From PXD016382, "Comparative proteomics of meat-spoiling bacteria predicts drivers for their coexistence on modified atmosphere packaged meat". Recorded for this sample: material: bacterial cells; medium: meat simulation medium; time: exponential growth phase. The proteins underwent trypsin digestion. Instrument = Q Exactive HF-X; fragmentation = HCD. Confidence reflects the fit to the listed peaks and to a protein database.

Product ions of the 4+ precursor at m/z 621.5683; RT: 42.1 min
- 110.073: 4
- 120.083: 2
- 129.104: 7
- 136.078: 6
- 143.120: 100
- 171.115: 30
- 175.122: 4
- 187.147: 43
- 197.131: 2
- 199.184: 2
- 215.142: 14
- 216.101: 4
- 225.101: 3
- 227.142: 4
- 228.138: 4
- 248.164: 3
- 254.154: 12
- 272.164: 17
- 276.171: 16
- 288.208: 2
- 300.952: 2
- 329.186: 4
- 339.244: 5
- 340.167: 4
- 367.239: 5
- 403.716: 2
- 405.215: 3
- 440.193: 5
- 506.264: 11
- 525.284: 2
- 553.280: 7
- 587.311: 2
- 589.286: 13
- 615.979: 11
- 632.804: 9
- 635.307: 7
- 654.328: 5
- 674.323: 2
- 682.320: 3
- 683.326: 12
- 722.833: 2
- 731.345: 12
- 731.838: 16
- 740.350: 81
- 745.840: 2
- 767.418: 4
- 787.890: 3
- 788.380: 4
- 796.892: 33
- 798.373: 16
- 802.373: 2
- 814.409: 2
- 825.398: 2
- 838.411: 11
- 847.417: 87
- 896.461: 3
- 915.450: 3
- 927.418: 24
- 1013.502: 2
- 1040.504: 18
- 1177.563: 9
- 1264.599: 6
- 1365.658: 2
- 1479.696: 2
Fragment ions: 248.16 = y2 +TK | 1013.50 = y18++ | 587.31 = b5 | 798.37 = b7-NH3 | 136.08 = imm(Y)
Top hit: TDKIEIDNNADLKDGTYSLETK (prob. 60%)
Neutral mass: 2482.244 Da